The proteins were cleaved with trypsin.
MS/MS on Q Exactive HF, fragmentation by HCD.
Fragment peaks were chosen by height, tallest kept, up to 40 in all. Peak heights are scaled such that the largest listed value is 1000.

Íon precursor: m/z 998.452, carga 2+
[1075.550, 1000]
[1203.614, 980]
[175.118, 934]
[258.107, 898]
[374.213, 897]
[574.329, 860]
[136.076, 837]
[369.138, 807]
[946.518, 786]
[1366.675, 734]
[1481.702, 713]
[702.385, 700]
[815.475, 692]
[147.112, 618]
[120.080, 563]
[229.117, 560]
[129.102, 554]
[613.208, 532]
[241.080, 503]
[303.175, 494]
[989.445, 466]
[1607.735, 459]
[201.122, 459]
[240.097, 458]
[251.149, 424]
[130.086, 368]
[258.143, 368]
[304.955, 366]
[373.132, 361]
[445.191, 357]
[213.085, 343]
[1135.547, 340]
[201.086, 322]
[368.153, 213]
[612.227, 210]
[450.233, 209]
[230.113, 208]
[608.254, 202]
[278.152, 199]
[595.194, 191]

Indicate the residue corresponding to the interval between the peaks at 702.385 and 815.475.
Between the peaks lies a gap of 113.090, matching leucine or isoleucine (L/I), for which the residue mass is 113.084.

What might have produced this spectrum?
* QEQEDYQEMLQSLAQR (99%)

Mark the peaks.
Y immonium = 136.076; y1 = 175.118; int(SL) = 201.122; a2 = 230.113; b2-H2O = 240.097; b2-NH3 = 241.080; b2 = 258.107; y2 = 303.175; b3-H2O = 368.153; b3-NH3 = 369.138; int(QED) = 373.132; y3 = 374.213; y5 = 574.329; b5-H2O = 612.227; b5-NH3 = 613.208; y6 = 702.385; y7 = 815.475; y8 = 946.518; precursor-H2O 2+ = 989.445; y9 = 1075.550; y10 = 1203.614; y11 = 1366.675; y12 = 1481.702